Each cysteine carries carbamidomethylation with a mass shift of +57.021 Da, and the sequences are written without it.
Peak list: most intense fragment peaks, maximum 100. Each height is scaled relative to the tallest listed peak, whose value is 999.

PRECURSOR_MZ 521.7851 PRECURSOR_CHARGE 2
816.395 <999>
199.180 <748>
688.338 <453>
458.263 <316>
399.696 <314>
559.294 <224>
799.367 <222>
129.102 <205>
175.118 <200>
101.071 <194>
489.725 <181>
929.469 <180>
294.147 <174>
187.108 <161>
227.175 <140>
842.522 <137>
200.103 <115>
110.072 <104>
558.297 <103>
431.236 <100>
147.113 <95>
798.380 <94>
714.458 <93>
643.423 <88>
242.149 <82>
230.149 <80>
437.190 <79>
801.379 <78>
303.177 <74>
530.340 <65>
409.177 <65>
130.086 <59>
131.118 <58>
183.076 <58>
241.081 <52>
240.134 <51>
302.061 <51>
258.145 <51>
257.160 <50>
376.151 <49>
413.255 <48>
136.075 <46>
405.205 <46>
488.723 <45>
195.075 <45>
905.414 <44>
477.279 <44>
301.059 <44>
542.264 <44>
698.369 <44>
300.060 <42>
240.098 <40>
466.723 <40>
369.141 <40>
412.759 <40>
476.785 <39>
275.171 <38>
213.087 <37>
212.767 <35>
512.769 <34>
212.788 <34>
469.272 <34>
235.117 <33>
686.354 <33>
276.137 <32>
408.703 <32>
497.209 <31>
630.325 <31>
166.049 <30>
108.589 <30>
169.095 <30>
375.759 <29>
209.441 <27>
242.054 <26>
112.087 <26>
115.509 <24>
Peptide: IIQEQQQR, probability 0.99
Modifications: none
Elemental formula: C43H75N15O15
Precursor mass error: -1.0 ppm
Intensity explained: 52%
Cleavages seen: 7 of 7
Fragment matches: [(175.118, "y(1)+"), (303.177, "y(2)+"), (431.236, "y(3)+"), (559.294, "y(4)+"), (688.338, "y(5)+"), (816.395, "y(6)+"), (408.703, "y(6)++"), (929.469, "y(7)+"), (227.175, "b(2)+"), (542.264, "y(4)-NH3+"), (798.380, "y(6)-H2O+"), (799.367, "y(6)-NH3+"), (399.696, "y(6)-H2O++"), (199.180, "a(2)+"), (242.149, "internal-IQ"), (101.071, "imm. Q"), (112.087, "imm. R-NH3")]

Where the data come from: Sample: Mus musculus. Conditions of this sample: genotype: wild type; material: heart; extract: integral membrane fraction (carbonate-extracted); time: adult. Protease used: trypsin.